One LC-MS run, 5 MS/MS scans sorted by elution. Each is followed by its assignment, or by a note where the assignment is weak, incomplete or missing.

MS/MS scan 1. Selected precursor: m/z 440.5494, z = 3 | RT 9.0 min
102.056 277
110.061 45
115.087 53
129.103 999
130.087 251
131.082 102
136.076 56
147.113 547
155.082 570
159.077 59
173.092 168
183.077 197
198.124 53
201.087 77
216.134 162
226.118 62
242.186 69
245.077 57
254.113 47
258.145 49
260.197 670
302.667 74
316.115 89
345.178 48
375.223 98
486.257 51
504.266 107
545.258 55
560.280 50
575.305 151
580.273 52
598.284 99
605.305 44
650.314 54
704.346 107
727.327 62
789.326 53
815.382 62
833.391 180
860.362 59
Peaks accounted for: nothing assigned
Best candidate: unidentified

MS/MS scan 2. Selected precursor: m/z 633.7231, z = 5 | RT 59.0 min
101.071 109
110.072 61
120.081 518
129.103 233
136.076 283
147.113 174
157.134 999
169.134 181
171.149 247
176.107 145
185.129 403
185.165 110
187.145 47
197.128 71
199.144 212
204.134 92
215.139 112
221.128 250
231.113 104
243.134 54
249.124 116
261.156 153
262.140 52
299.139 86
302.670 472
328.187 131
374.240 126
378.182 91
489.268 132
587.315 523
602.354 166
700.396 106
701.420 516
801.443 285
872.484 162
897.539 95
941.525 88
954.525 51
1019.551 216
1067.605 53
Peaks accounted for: {"147.113": "y1 +K", "261.156": "y2 +N", "374.240": "y3 +I", "489.268": "y4 +D", "602.354": "y5 +I", "701.420": "y6 +V", "897.539": "y8 +PV", "185.129": "b2 +AI", "129.103": "y1-H2O", "157.134": "a2", "328.187": "internal VID", "101.071": "immonium Q", "110.072": "immonium H", "136.076": "immonium Y"}
Best candidate: AIIENMHVYNGPNHPHEAQNPVVIDINK isolated at M+1
Estimated probability: 0.55
Other candidates: AIIENMHVYN(deam)GPNHPHEAQNPVVIDINK (confidence 0.25)
Deamidation and a 13C precursor both add about 1 Da.

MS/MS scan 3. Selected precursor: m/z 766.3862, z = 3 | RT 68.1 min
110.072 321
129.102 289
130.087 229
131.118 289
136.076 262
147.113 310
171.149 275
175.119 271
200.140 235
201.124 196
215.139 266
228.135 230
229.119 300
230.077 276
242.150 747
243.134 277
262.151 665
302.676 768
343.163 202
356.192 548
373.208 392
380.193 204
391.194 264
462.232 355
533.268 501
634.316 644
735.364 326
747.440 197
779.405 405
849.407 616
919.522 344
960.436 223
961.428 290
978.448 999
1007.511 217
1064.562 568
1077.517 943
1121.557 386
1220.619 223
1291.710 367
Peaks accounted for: {"175.119": "y1 +R", "262.151": "y2 +S", "391.194": "y3 +E", "462.232": "y4 +A", "533.268": "y5 +A", "243.134": "b2 +LE", "380.193": "b3 +H", "779.405": "b7", "1007.511": "b9 +LD", "1121.557": "b10 +N", "215.139": "a2", "343.163": "internal NLD", "356.192": "internal NLQ", "110.072": "immonium H"}
Best candidate: LEHTIANLDNASENLQAAESR isolated at M+1
Estimated probability: 0.55
Other candidates: LEHTIANLDNSAENLQAAESR isolated at M+1 (confidence 0.40)
More than one sequence is compatible with the scan.

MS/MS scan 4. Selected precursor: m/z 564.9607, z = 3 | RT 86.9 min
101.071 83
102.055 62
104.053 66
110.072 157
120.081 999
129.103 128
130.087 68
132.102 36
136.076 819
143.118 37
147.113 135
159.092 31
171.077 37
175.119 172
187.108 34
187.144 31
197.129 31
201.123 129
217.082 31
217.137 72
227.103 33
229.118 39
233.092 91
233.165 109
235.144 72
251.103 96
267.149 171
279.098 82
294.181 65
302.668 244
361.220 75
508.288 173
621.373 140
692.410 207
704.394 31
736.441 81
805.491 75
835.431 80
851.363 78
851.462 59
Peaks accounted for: {"175.119": "y1 +R", "361.220": "y3 +SV", "508.288": "y4 +F", "621.373": "y5 +L", "692.410": "y6 +A", "805.491": "y7 +I", "217.082": "b2 +TD", "101.071": "immonium Q", "102.055": "immonium E", "120.081": "immonium F"}
Best candidate: TDTGSPEAQIALFSVR isolated at M+1
Estimated probability: 0.90
Other candidates: none
Theoretical neutral mass: 1690.8526 Da
Matched intensity: 39%

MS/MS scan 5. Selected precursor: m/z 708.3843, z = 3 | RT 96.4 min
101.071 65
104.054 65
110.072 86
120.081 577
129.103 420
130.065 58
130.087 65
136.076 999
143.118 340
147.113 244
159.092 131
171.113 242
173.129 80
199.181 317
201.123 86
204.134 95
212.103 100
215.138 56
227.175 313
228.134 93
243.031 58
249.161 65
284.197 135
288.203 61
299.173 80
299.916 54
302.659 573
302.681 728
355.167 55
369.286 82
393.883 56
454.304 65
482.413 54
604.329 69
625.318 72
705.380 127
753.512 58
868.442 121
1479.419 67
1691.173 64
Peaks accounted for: {"147.113": "y1 +K", "204.134": "y2 +G", "604.329": "y6", "705.380": "y7 +T", "868.442": "y8 +Y", "227.175": "b2 +IL", "284.197": "b3 +G", "454.304": "b5 +IG", "129.103": "y1-H2O", "130.087": "y1-NH3", "199.181": "a2", "228.134": "internal GIG", "299.173": "internal GIGA", "136.076": "immonium Y"}
Best candidate: ILGIGIGAPNANYYTGTIEGK isolated at M+1
Estimated probability: 0.85
Other candidates: none
Theoretical neutral mass: 2121.1106 Da
Matched intensity: 44%

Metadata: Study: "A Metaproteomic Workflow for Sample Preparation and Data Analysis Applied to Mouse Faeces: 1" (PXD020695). Methodological study of metaproteomics on mouse faeces, assessing sample preparation (with or without low speed centrifugation to remove debris) and data analysis strategies such as metagenome-derived versus single-organism databases and one- versus two-step searches. Metaproteome results are compared with metagenome taxonomy and function. Sample details: organism: mouse gut metagenome; material: faeces. Proteolytic enzyme: trypsin. How were the spectra acquired? On Q Exactive HF, using HCD.